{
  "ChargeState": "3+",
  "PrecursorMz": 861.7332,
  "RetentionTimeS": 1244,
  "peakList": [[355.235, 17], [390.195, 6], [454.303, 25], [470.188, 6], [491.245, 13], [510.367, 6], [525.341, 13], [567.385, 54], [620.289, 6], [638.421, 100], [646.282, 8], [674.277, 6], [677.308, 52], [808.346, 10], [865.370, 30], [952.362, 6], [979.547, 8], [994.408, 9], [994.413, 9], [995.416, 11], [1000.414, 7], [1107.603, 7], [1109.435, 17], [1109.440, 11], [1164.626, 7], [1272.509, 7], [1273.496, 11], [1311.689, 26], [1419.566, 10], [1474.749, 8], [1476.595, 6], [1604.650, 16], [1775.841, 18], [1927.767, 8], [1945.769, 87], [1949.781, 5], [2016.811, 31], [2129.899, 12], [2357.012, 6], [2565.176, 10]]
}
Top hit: LLQVLAPDEQGFYDEGMGETNEK - confident, 99%
Modified residues: none
Formula: C112H171N27O41S
Mass error: -2.7 ppm
Bond coverage: 17 of 22
Observed mass: 2582.178 Da
Order taken from the database: P7-E9, N21-K23
Fragment assignments:
mz,ion
638.421,b6+
1945.769,y17+
567.385,b5+
677.308,y6+
2016.811,y18+
865.370,y8+
1311.689,b12+
454.303,b4+
1775.841,b16+
355.235,b3+
1604.650,y14+
491.245,y4+
2129.899,y19+
1109.440,y10+
995.416,y9+ M+1
808.346,y7+
1419.566,y12+
994.413,y9+
1927.767,y17-H2O+
979.547,b9+
1474.749,b13+
1272.509,y11+
1107.603,b10+
1164.626,b11+
2357.012,y21+
674.277,internal PDEQGF
470.188,internal PDEQ
1476.595,y13+
620.289,y5+
390.195,y3+

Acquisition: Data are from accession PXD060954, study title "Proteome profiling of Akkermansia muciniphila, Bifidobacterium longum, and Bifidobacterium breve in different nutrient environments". Species sampled: Akkermansia muciniphila ATCC BAA-835. Conditions of this sample: strain: ATCC BAA-835; treatment: monoculture; medium: BHI base medium; material: cell pellet; time: 24 h. Peptides were generated by digestion with trypsin. Note that the instrument was timsTOF Pro.